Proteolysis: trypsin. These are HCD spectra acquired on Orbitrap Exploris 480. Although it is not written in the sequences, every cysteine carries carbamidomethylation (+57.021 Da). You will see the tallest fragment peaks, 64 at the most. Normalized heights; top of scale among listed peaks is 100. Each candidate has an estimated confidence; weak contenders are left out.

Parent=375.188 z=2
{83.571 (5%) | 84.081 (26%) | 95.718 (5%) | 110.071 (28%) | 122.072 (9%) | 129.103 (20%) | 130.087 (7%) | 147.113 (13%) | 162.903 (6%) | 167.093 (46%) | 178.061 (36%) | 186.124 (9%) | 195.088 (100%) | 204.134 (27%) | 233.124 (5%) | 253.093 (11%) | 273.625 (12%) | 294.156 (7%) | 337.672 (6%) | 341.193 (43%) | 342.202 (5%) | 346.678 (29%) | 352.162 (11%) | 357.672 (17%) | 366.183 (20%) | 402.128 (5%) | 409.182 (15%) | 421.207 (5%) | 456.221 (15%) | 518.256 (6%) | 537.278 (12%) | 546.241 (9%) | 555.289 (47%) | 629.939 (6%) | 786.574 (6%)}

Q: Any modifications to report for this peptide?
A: No, none to report.

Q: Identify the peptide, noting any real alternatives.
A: GHVDHGK
How sure: very high, 99%
Other candidates: -

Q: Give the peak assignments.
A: 84.081 is immonium K-NH3, 110.071 is immonium H, 129.103 is y1-H2O, 130.087 is y1-NH3, 147.113 is y1, 167.093 is a2, 186.124 is y2-H2O, 195.088 is b2, 204.134 is y2, 253.093 is int(DH), 273.625 is b5++, 294.156 is b3, 337.672 is y6-H2O++, 341.193 is y3, 346.678 is y6++, 352.162 is int(HVD), 366.183 is parent-H2O++, 409.182 is b4, 456.221 is y4, 537.278 is y5-H2O, 546.241 is b5, 555.289 is y5

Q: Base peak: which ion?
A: The annotation at m/z 195.088 is b2, which stands for the first 2 residues (GH), charge 1+.